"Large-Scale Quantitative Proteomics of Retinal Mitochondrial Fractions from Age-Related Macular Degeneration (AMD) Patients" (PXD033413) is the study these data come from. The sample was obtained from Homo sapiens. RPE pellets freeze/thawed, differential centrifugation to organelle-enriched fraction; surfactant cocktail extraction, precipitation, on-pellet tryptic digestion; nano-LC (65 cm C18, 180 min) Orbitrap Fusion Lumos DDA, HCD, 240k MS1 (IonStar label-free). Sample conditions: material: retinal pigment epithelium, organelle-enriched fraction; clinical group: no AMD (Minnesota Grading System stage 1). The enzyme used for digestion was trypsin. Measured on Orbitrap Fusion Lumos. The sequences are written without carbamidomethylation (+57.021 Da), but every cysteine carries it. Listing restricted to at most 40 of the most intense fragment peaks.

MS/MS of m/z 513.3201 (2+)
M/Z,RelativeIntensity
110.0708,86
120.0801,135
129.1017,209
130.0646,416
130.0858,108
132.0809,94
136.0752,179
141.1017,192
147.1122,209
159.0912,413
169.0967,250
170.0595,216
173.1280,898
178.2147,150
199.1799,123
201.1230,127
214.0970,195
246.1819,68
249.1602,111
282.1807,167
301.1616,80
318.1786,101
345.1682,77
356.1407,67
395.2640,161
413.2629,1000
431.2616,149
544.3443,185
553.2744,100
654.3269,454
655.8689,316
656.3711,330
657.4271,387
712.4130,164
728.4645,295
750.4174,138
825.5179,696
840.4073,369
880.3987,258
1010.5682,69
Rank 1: SIPALLLGNK
Certainty: 0.99
Alternative assignments: none
Calculated monoisotopic mass: 1024.6281 Da
Share of listed intensity explained: 53%
Cleavages seen: 7 of 9
From protein: Ras-like protein family member 12 (RASL12, Q9NYN1)
Residues: 126-135
Taxon: Homo sapiens
Explained peaks: 129.10 y1-H2O; 130.09 y1-NH3; 141.10 int(PA-CO); 147.11 y1; 169.10 int(PA); 173.13 a2; 201.12 b2; 282.18 int(IPA); 318.18 y3; 395.26 int(IPAL); 413.26 y8²⁺; 431.26 y4; 544.34 y5; 657.43 y6; 728.46 y7; 825.52 y8